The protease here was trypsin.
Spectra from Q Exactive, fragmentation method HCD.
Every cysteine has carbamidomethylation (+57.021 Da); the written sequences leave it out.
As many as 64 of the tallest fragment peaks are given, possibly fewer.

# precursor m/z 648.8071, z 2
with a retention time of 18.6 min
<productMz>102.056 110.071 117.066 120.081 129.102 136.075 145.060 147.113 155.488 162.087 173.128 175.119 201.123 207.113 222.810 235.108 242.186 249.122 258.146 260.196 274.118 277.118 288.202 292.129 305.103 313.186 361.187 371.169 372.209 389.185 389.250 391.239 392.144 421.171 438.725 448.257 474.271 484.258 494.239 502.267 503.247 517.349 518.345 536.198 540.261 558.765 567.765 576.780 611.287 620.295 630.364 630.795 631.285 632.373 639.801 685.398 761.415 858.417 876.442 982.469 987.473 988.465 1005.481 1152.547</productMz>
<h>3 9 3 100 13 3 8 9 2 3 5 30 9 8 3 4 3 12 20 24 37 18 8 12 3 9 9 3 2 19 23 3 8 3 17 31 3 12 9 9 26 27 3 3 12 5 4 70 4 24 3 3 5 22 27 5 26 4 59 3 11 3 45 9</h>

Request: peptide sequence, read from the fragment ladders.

The precursor sits at m/z 648.8071 with charge 2+, so the neutral mass is 1295.600 Da.

In the y series, reading runs from the C-terminus and begins at water plus a proton (19.018):
y1 175.119: +156.101 = R
y2 288.202: +113.083 = L/I
y3 389.250: +101.048 = T
y4 517.349: +128.099 = K
y5 632.373: +115.024 = D
y6 761.415: +129.042 = E
y7 876.442: +115.027 = D
y8 1005.481: +129.039 = E
y9 1152.547: +147.066 = F
The whole peptide (MH+) lies 144.06 above the last y ion, matching possibly G + S (order not shown)

With a proton (1.007) as the starting point, the b ladder from the N-terminus reads:
b2 145.060: +144.053 = possibly G + S (order not shown)
b3 292.129: +147.069 = F
b4 421.171: +129.042 = E
b5 536.198: +115.027 = D

Partial sequence: <144.053>FEDEDKTLR. Mass does not tell L from I, so L stands for either.

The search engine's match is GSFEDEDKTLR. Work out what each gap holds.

GS accounts for the 144.053 gap (calc. 144.053).
Total: 1295.599 Da calculated, 1295.600 Da from the precursor.

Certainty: 99%
Ions assigned: {"y1": 175.119, "y2": 288.202, "y3": 389.250, "y4": 517.349, "y5": 632.373, "y6": 761.415, "y7": 876.442, "y7 2+": 438.725, "y8": 1005.481, "y8 2+": 503.247, "y9": 1152.547, "y9 2+": 576.780, "y10 2+": 620.295, "b2": 145.060, "b3": 292.129, "b4": 421.171, "b5": 536.198, "y6-H2O 2+": 372.209, "y8-H2O": 987.473, "y8-NH3": 988.465, "y8-H2O 2+": 494.239, "y10-H2O 2+": 611.287, "b3-H2O": 274.118, "a2": 117.066, "parent-H2O 2+": 639.801, "internal-SF-CO": 207.113, "internal-SF": 235.108, "internal-FE-CO": 249.122, "internal-FE": 277.118, "internal-FED": 392.144, "imm E": 102.056, "imm F": 120.081}